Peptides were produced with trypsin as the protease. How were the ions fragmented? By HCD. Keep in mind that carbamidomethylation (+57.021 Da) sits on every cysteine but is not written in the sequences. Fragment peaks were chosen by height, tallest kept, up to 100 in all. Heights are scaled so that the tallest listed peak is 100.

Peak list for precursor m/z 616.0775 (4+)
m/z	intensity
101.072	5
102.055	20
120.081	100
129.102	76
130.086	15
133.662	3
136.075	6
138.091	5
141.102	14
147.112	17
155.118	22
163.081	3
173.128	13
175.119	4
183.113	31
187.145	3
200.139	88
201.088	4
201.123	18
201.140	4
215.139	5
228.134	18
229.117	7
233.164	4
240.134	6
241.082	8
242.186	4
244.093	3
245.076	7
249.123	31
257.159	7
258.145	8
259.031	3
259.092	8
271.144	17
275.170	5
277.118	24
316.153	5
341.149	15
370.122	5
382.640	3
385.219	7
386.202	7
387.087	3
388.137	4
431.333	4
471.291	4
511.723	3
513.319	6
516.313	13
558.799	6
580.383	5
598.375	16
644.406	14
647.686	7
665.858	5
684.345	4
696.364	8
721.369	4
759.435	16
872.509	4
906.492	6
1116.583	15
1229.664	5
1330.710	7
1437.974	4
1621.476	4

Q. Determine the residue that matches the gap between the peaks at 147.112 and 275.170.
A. Peak-to-peak difference 128.058; matches glutamine (Q), residue mass 128.059.

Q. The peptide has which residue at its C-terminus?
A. It is lysine (K).

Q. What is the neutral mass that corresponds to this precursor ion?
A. The expression (m/z − 1.00728) × 4 evaluates to 2460.281 Da.

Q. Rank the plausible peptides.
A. NLFEEELKQTLDELDKLQQK, confident, 99%

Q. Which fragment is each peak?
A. y1 at 147.11; y2 at 275.17; y2 2+ at 138.09; y4 at 516.31; y5 at 644.41; y6 at 759.44; y7 at 872.51; y9 at 1116.58; y9 2+ at 558.80; y10 at 1229.66; y11 at 1330.71; y11 2+ at 665.86; y17 3+ at 696.36; b2 at 228.13; y1-H2O at 129.10; y1-NH3 at 130.09; y2-H2O at 257.16; y2-NH3 at 258.15; y3-H2O at 385.22; y3-NH3 at 386.20; y12-NH3 2+ at 721.37; y15-NH3 2+ at 906.49; a2 at 200.14; int. TL-CO at 187.15; int. LD-CO at 201.12; int. TL at 215.14; int. LD at 229.12; int. EE-H2O at 241.08; int. LK at 242.19; int. DE at 245.08; int. FE-CO at 249.12; int. EE at 259.09; int. FE at 277.12; int. LKQT at 471.29; Imm-Q at 101.07; Imm-E at 102.06; Imm-F at 120.08; a2 isotope at 201.14

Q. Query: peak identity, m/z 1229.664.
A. It is y10 at m/z 1229.664: the last 10 residues (LDELDKLQQK), charge 1+.

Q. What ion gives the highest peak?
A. m/z 120.081: Imm-F, the immonium ion of phenylalanine.

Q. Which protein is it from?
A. Hyaluronan mediated motility receptor (HMMR, O75330), residues 372 to 391.

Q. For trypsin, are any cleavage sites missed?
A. Missed cleavages: 2; C-terminal to K8 and K16.